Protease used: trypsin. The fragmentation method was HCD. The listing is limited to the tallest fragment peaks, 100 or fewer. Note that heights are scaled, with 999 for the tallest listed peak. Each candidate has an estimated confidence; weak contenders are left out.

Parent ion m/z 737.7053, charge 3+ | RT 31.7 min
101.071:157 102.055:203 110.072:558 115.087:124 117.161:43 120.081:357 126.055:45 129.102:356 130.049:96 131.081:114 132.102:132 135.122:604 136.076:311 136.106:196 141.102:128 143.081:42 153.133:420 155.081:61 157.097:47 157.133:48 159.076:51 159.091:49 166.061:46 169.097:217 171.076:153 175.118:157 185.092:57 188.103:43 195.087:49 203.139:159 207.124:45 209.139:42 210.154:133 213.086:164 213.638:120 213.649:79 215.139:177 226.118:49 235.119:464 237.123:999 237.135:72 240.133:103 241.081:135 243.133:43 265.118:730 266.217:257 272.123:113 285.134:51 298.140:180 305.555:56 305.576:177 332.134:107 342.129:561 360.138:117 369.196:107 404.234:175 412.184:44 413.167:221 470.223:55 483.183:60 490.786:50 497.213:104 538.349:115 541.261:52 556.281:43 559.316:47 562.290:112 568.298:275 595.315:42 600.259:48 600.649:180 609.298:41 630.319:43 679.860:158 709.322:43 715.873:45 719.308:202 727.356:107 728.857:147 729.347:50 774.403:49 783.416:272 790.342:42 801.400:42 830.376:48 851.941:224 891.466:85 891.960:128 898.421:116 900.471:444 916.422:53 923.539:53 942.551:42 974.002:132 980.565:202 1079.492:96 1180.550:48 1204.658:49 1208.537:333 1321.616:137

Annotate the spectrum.
101.07,imm(Q)
110.07,imm(H)
120.08,imm(F)
135.12,y1-H2O
136.08,imm(Y)
136.11,y1-NH3
153.13,y1
210.15,y2
237.12,a2
265.12,b2
404.23,y4
412.18,b3
490.79,y10 2+
497.21,int. PHFD
538.35,y5
559.32,y11 2+
600.65,y17 3+
774.40,y15-H2O 2+
783.42,y15 2+
851.94,y16 2+
891.47,y17-H2O 2+
891.96,y17-NH3 2+
900.47,y17 2+
923.54,y9
974.00,y18 2+
980.57,y10
1204.66,y12

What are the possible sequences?
#1 TYFPHFDVSHGSAQVK[Label:13C(6)]GHGK[Label:13C(6)]: 0.99